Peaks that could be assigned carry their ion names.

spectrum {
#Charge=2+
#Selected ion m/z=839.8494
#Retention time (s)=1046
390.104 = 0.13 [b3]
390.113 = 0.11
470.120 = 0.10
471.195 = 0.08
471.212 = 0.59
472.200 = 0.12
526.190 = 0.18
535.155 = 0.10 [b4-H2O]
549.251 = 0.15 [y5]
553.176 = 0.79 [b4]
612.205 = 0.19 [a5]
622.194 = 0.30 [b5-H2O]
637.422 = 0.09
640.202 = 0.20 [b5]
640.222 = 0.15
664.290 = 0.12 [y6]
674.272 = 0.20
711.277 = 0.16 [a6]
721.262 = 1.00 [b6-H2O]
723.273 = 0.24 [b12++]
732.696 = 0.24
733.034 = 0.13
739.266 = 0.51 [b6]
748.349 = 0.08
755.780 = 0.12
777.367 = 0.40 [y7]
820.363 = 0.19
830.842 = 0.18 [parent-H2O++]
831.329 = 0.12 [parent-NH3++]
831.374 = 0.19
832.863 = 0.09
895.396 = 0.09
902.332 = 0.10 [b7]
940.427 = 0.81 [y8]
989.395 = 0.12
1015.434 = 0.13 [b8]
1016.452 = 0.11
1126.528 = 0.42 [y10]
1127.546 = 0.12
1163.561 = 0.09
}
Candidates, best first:
* HTC(+47.98)YSVYLDEADSK	85%
PTMs: trioxidation on C3; Precursor mass error: +0.8 ppm; Observed mass: 1677.684 Da

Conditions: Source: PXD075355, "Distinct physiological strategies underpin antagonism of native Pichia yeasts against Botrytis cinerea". The study covers Pichia kudriavzevii and Pichia kluyveri. The study examines the physiological strategies by which native Pichia yeasts antagonise the grey mould fungus Botrytis cinerea. Proteomes of Pichia kluyveri and Pichia kudriavzevii grown in mono-culture were profiled by label-free proteomics; only one run per species is deposited here. Experimental condition: material: cells from culture; treatment: mono-culture. The enzyme used for digestion was trypsin. The peptides were measured on timsTOF Pro.